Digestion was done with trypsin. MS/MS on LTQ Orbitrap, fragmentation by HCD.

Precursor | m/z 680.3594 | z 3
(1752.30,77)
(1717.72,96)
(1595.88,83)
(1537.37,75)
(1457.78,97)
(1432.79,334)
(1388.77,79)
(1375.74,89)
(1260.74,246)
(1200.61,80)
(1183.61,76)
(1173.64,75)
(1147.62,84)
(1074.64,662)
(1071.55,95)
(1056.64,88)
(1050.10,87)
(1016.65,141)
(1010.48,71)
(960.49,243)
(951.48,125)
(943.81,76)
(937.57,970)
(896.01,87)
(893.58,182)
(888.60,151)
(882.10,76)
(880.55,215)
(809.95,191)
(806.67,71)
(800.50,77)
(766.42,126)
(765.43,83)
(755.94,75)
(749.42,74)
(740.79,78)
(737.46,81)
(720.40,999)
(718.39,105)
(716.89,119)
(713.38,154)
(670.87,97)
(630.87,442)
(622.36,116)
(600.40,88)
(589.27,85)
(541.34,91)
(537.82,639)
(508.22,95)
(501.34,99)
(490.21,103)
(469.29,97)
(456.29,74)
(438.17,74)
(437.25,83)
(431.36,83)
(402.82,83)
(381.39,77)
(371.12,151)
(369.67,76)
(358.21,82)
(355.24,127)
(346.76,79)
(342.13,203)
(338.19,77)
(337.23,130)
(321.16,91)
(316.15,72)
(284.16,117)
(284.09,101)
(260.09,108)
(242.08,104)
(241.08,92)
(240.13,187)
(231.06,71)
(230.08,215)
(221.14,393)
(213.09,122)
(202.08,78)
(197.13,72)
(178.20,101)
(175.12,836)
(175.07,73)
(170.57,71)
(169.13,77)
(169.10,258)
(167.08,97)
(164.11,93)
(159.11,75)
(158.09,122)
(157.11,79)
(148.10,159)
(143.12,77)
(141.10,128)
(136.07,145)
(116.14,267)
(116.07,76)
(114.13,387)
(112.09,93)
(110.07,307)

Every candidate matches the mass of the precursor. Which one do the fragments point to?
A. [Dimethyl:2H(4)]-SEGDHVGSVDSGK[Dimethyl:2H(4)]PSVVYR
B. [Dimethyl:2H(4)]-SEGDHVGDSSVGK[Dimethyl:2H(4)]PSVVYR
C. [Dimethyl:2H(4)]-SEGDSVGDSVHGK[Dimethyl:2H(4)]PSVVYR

Choice C, [Dimethyl:2H(4)]-SEGDSVGDSVHGK[Dimethyl:2H(4)]PSVVYR.

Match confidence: strong
Peaks accounted for:
110.07  H immonium
112.09  R-NH3 immonium
136.07  Y immonium
157.11  y1-H2O
158.09  y1-NH3
175.12  y1
221.14  a2
242.08  int(GDS-H2O)
260.09  int(GDS)
284.16  int(PSV)
321.16  y2-NH3
338.19  y2
355.24  int(HGK[Dimethyl:2H(4)])
437.25  y3
469.29  y8++
490.21  b5-H2O
508.22  b5
537.82  y9++
589.27  b6-H2O
622.36  y11-NH3++
630.87  y11++
716.89  y13++
720.40  y6
766.42  y14++
809.95  y15++
880.55  y7
937.57  y8
951.48  y18-H2O++
960.49  y18++
1056.64  y9-H2O
1074.64  y9
1260.74  y11
1375.74  y12
1432.79  y13